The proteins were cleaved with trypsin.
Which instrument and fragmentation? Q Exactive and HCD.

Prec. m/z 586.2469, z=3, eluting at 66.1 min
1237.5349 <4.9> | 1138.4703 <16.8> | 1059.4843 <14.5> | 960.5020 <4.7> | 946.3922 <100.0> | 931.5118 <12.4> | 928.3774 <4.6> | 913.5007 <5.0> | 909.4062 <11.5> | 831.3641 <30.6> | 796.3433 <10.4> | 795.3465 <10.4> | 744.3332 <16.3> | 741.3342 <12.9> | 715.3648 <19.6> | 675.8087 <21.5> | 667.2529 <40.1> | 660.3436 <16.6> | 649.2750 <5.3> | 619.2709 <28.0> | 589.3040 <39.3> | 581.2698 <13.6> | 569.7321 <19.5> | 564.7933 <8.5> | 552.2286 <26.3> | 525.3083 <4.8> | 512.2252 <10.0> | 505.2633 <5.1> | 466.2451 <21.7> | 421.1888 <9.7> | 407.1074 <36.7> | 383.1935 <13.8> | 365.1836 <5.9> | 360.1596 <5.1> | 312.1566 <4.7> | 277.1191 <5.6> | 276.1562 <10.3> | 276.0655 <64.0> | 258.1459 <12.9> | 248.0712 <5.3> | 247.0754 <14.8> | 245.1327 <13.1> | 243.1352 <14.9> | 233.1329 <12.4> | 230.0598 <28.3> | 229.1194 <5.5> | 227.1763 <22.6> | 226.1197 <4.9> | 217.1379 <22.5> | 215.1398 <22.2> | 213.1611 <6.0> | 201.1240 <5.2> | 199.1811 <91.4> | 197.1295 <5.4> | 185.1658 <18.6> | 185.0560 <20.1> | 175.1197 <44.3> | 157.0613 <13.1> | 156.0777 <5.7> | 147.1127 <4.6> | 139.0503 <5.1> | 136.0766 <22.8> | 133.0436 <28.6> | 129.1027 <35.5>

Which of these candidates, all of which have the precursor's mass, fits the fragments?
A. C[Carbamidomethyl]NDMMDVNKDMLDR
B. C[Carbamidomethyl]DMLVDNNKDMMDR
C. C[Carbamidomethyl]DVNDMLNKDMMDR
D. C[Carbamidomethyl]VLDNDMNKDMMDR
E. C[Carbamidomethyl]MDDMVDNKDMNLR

The answer is C[Carbamidomethyl]DMLVDNNKDMMDR, option B.

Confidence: 0.99
Peak annotations: 175.1197 is y1 | 421.1888 is y3 | 552.2286 is y4 | 667.2529 is y5 | 795.3465 is y6 | 909.4062 is y7 | 512.2252 is y8 2+ | 1138.4703 is y9 | 569.7321 is y9 2+ | 1237.5349 is y10 | 619.2709 is y10 2+ | 675.8087 is y11 2+ | 741.3342 is y12 2+ | 276.0655 is b2 | 407.1074 is b3 | 133.0436 is a1 | 248.0712 is a2 | 360.1596 is internal DML | 796.3433 is y6 iso1